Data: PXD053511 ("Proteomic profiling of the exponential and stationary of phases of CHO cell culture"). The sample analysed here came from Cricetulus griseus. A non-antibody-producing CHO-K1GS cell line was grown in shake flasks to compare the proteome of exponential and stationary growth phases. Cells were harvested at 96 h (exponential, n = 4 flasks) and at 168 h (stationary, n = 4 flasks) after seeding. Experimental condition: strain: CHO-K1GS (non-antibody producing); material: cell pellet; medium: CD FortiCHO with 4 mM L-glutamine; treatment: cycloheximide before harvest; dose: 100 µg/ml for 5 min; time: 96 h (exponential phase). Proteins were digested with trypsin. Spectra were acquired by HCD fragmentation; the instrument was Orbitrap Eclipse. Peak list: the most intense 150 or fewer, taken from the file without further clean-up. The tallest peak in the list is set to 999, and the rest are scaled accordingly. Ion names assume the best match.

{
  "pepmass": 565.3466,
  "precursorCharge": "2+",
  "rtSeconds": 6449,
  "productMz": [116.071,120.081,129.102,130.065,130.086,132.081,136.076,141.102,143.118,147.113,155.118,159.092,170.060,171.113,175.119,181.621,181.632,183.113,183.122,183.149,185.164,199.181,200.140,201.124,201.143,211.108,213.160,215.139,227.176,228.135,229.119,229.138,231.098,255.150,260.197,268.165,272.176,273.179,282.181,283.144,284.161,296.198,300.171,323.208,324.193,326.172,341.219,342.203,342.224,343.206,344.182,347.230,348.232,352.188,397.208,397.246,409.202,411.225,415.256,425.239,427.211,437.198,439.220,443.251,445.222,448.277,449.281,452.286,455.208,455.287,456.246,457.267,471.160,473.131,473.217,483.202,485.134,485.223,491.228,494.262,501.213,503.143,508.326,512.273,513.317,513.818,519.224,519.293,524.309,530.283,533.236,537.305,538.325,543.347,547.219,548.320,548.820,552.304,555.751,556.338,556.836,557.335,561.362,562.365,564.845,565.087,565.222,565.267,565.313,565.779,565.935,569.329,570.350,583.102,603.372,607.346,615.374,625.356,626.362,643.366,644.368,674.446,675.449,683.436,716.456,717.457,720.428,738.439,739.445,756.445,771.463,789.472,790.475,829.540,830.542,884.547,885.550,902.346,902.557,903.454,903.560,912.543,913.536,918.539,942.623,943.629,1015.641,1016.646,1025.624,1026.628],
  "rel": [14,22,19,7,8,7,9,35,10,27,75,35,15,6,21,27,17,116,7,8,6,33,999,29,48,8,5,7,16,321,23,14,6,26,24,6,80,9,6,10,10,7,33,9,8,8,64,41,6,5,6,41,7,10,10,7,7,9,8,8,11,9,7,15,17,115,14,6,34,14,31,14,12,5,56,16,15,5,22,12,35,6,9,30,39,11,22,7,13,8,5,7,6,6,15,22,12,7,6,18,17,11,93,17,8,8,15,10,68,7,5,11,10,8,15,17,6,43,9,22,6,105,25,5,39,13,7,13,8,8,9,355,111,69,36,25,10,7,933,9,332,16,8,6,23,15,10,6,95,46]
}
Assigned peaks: y1 = 147.113, y2 = 260.197, y3 = 347.230, y4 = 448.277, y5 = 561.362, y6 = 674.446, y7 = 789.472, y8 = 902.557, y9 = 1015.641, y9^2+ = 508.326, b2 = 228.135, b3 = 341.219, b4 = 456.246, b5 = 569.329, y1-H2O = 129.102, y1-NH3 = 130.086, y5-H2O = 543.347, y5-H2O^2+ = 272.176, y7-H2O = 771.463, y8-H2O = 884.547, b2-NH3 = 211.108, b3-H2O = 323.208, b3-NH3 = 324.193, b4-NH3 = 439.220, b5-NH3 = 552.304, a2 = 200.140, precursor-H2O^2+ = 556.338, int. SL-H2O = 183.113, int. IL-CO = 199.181, int. SL = 201.124, int. IT = 215.139, int. IL = 227.176, int. LD = 229.119, int. ILD = 342.203, int. IITS = 415.256, int. DIIT = 443.251, int. ILDI = 455.287, a2 iso1 = 201.143, b2 iso1 = 229.138, b3 iso1 = 342.224, int. ILD iso1 = 343.206, y3 iso1 = 348.232, y4 iso1 = 449.281, precursor-H2O^2+ iso1 = 556.836, precursor-H2O^2+ iso2 = 557.335, y5 iso1 = 562.365, y6 iso1 = 675.449, y7 iso1 = 790.475, y8-H2O iso1 = 885.550, y8 iso1 = 903.560, y9 iso1 = 1016.646
Matches: {"NILDIITSLK": "99%"}
Mods: none
Precursor error: +2.8 ppm
Backbone bonds with an ion: 9 of 9
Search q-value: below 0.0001
Precursor neutral mass: 1128.679 Da
Residues whose order the peaks leave open: none
Probably co-isolated: WLIITELLK, 2+, precursor 564.86. Ions: b2 = 300.171, y5 = 603.372, y6 = 716.456, y7 = 829.540, y8 = 942.623